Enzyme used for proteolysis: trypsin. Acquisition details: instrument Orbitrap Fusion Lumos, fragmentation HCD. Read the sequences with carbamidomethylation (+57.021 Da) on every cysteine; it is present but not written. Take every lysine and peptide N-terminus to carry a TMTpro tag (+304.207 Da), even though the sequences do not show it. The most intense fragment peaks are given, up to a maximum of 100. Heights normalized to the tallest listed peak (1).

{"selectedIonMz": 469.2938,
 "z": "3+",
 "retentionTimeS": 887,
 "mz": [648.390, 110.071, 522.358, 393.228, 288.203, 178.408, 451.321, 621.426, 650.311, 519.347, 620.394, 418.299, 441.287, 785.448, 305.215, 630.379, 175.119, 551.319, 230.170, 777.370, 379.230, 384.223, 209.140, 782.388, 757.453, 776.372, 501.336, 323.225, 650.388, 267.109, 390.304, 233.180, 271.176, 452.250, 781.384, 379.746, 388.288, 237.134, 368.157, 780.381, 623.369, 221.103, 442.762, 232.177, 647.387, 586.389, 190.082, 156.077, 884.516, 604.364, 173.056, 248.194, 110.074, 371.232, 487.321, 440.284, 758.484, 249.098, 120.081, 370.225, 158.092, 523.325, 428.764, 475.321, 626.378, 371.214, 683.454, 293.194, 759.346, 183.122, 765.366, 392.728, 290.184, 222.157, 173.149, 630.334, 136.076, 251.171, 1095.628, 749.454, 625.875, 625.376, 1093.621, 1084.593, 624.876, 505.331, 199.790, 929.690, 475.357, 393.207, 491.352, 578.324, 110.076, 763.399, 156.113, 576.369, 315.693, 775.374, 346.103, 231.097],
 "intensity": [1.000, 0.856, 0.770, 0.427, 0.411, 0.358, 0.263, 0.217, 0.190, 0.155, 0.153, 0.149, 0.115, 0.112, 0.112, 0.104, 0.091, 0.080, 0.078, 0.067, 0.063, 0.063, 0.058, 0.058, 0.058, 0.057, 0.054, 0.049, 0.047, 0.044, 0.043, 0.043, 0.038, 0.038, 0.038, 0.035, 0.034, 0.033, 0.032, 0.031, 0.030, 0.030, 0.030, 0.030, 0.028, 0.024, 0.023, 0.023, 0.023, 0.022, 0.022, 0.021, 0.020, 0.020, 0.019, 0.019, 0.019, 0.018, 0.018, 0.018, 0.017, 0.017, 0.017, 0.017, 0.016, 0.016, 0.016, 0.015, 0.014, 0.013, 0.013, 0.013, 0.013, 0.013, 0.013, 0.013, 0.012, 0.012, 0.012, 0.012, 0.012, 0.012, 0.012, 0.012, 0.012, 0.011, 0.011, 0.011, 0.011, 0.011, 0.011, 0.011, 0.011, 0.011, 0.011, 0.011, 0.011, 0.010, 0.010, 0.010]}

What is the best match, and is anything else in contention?
LTEHVAK
Confidence in the match: 0.99
Next best: none

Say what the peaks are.
110.071  H immonium
209.140  HV-CO internal
231.097  TE internal
237.134  HV internal
249.098  EH-H2O internal
267.109  EH internal
305.215  cleaved tag
368.157  TEH internal
371.232  y4-NH3²⁺
379.746  y4²⁺
384.223  b4-H2O²⁺
390.304  a1
393.228  b4²⁺
418.299  b1
442.762  b5²⁺
451.321  y1
491.352  a2
501.336  b2-H2O
505.331  y2-NH3
519.347  b2
522.358  y2
620.394  a3
621.426  y3
630.379  b3-H2O
648.390  b3
757.453  a4
758.484  y4
785.448  b4
884.516  b5

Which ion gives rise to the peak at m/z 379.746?
Peak m/z 379.746 -> y4²⁺: the last 4 residues (HVAK), charge 2+.